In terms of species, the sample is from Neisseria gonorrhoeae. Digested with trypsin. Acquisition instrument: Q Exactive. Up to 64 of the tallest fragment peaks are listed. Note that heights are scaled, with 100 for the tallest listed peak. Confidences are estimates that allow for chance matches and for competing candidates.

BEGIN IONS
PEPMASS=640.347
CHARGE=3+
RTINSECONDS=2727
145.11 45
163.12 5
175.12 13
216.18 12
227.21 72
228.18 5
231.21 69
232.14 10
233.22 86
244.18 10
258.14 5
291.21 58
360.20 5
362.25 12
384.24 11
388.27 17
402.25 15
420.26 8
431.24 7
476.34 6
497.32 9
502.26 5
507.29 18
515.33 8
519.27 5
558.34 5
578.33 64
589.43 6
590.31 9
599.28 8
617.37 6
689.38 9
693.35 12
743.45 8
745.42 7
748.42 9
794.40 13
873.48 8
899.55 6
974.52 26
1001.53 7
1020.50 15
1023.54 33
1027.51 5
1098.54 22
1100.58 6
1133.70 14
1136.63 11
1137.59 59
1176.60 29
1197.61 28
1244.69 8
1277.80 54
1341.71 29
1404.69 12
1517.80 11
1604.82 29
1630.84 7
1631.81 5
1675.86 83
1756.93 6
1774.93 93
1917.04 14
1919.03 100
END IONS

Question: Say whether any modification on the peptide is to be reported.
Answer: Yes. What should be reported: an iTRAQ 4-plex tag on the N-terminus, deamidation on N11 and an iTRAQ 4-plex tag on K15.

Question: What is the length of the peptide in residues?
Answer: The peptide has 15 residues.

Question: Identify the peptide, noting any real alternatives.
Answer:
- [+144.1021]-VASLIDRPETN[+0.9840]ASEK[+144.1021]	0.99

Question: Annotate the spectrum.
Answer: y1 +K[+144.1021] 291.21, y2 +E 420.26, y3 +S 507.29, y4 +A 578.33, y5 +N[+0.9840] 693.35, y6 +T 794.40, y8 +PE 1020.50, y9 +R 1176.60, y12 +LID 1517.80, y13 +S 1604.82, y14 +A 1675.86, b1 +[+144.1021]-V 244.18, b3 +AS 402.25, b4 +L 515.33, b6 +ID 743.45, b7 +R 899.55, b11 1341.71, b3-H2O 384.24, b4-H2O 497.32, a1 216.18, prec 1919.03, tag ion 145.11

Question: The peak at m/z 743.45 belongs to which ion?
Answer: At m/z 743.45: b6, corresponding to the first 6 residues (VASLID), charge 1+.